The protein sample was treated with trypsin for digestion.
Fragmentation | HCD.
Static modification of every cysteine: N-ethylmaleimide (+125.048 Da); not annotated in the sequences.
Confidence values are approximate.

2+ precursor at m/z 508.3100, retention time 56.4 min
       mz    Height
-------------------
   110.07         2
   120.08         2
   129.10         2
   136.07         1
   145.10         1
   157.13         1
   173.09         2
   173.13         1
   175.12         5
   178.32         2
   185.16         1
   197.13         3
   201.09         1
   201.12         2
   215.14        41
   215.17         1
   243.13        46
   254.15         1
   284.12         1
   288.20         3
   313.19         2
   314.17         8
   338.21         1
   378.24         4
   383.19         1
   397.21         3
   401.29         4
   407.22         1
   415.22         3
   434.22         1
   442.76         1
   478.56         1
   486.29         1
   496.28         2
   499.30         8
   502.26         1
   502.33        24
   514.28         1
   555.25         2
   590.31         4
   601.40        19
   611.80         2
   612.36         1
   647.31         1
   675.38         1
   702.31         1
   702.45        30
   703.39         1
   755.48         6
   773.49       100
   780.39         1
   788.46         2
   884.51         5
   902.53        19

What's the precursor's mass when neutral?
1014.605 Da, calculated as (m/z − 1.00728) × 2.

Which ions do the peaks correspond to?
internal-AT-CO at 145.10, internal-AT at 173.09, internal-TV-CO at 173.13, y1 at 175.12, internal-EA at 201.09, internal-TV at 201.12, a2 at 215.14, b2 at 243.13, y2 at 288.20, b3 at 314.17, y7-H2O 2+ at 378.24, b4-H2O at 397.21, y3 at 401.29, b4 at 415.22, y8-H2O 2+ at 442.76, a5 at 486.29, b5-H2O at 496.28, parent-H2O 2+ at 499.30, y4 at 502.33, b5 at 514.28, y5 at 601.40, y6 at 702.45, y7-H2O at 755.48, y7 at 773.49, y8-H2O at 884.51, y8 at 902.53

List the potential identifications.
- LEATVTILR (99%)

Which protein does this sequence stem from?
General substrate transporter (FGENESH: predicted gene_3.255, A0A0K3CAN8, Rhodotorula toruloides), residues 262 to 270.

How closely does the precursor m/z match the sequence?
Computed m/z 508.3109, giving -1.9 ppm error.